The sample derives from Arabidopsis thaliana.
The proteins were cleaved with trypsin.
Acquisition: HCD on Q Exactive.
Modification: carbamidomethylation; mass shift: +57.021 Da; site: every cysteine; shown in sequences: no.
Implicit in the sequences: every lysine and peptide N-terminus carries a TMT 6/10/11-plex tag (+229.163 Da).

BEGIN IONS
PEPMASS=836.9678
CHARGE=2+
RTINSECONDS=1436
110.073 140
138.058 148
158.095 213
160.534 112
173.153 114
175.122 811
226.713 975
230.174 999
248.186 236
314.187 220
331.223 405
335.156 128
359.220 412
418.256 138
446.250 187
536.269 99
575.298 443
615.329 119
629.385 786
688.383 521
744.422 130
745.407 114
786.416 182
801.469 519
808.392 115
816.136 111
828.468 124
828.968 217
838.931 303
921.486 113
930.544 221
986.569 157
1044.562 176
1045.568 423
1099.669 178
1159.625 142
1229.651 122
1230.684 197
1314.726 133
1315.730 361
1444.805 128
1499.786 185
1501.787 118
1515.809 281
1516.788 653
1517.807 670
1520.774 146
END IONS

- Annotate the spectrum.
  * 175.12 = y1 +R
* 629.39 = y6
* 1314.73 = y12
* 359.22 = b1 +E
* 446.25 = b2 +S
* 575.30 = b3 +E
* 688.38 = b4 +L
* 801.47 = b5 +I
* 1044.56 = b7 +QD
* 1229.65 = b9 +NA
* 158.10 = y1-NH3
* 314.19 = y3-NH3
* 331.22 = a1
* 418.26 = a2
* 828.47 = p-NH3 2+
* 230.17 = whole tag
* 828.97 = p-NH3 2+ 13C

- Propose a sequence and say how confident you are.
  ESELIQDNALGVR
How sure: firm